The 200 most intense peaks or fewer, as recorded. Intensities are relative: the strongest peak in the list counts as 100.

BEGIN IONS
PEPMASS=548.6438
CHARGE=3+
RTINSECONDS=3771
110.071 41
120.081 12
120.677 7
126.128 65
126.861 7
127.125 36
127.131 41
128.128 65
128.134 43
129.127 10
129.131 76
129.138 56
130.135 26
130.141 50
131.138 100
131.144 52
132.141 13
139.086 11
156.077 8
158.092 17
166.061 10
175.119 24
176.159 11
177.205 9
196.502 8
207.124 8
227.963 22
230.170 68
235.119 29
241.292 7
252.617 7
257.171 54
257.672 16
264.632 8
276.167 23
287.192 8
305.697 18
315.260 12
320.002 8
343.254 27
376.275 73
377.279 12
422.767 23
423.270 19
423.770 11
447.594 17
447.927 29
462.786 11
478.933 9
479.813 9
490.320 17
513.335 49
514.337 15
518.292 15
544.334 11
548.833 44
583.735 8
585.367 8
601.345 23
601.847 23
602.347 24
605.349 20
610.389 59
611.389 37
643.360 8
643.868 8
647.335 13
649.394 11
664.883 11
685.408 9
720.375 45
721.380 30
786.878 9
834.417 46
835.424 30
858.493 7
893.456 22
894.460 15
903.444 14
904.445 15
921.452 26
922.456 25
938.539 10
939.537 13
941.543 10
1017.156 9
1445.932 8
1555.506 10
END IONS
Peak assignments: 376.275 [y1], 513.335 [y2], 257.171 [y2²⁺], 610.389 [y3], 305.697 [y3²⁺], 343.254 [b1], 490.320 [b2], 605.349 [b3], 720.375 [b4], 834.417 [b5], 921.452 [b6], 903.444 [b6-H2O], 315.260 [a1], 893.456 [a6], 207.124 [int PH-CO], 235.119 [int PH], 110.071 [immonium H], 120.081 [immonium F], 230.170 [cleaved tag], 126.128 [tag reporter], 127.125 [tag reporter], 127.131 [tag reporter], 128.128 [tag reporter], 128.134 [tag reporter], 129.127 [tag reporter], 129.131 [tag reporter], 129.138 [tag reporter], 130.135 [tag reporter], 130.141 [tag reporter], 131.138 [tag reporter], 131.144 [tag reporter], 132.141 [tag reporter isotope], 257.672 [y2²⁺ isotope], 377.279 [y1 isotope], 514.337 [y2 isotope], 611.389 [y3 isotope], 721.380 [b4 isotope], 835.424 [b5 isotope], 894.460 [a6 isotope], 904.445 [b6-H2O isotope], 922.456 [b6 isotope]
Proposed sequence: [+229.1629]-IFDDNSIPHK[+229.1629]
Estimated confidence: 0.99
Modifications: a TMT 6/10/11-plex tag on the N-terminus and a TMT 6/10/11-plex tag on K10
Formula: C69[13C]8H120N16[15N]2O21
Monoisotopic mass: 1642.9085 Da
Precursor error: +0.7 ppm
Backbone bonds with an ion: 9 of 9
Source protein: Eukaryotic initiation factor 4B (eIF4B, Q7PLL3)
Protein's organism: Drosophila melanogaster
Stretches of unproven order: none

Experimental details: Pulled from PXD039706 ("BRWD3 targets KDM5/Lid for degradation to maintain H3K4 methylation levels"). Species sampled: Drosophila melanogaster. Recorded for this sample: material: embryos; time: 18-24 h after egg laying; extract: anti-HA immunoprecipitation; mixed conditions: BRWD3-HA IP and Oregon-R control IP, 3 replicates each. Proteins were cut into peptides with trypsin. The peptide ions were fragmented by HCD; the mass spectrometer was Orbitrap Fusion.